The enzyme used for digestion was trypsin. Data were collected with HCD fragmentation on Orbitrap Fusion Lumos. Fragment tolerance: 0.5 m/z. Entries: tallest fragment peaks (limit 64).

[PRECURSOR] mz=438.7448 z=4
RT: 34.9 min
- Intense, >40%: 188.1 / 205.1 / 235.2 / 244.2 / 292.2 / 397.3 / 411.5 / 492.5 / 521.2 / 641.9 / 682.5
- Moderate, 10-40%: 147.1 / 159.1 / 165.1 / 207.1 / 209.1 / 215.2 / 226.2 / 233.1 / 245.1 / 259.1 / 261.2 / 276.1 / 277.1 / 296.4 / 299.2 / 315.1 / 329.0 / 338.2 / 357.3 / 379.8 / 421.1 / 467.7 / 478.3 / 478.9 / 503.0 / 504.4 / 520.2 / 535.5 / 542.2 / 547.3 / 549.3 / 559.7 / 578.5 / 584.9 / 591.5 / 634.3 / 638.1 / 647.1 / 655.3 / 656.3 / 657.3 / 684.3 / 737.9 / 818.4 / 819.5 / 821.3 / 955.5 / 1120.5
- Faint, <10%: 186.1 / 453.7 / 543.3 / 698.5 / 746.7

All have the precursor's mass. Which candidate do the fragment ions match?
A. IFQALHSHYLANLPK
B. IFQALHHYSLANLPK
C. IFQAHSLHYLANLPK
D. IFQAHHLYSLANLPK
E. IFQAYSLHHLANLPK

IFQAHSLHYLANLPK, labeled C. b and y ion matches: 18 for A, 15 for B, 20 for C, 18 for D and 14 for E.

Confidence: 99%
Ions assigned:
  147.1 y(1)
  244.2 y(2)
  357.3 y(3)
  542.2 y(5)
  655.3 y(6)
  818.4 y(7)
  955.5 y(8)
  478.3 y(8)^2
  578.5 y(10)^2
  647.1 y(11)^2
  682.5 y(12)^2
  547.3 y(14)^3
  261.2 b(2)
  299.2 b(5)^2
  684.3 b(6)
  467.7 b(8)^2
  549.3 b(9)^2
  698.5 b(12)^2
  226.2 y(2)-H2O
  233.1 a(2)
  543.3 y(5) M+1
  656.3 y(6) M+1
  819.5 y(7) M+1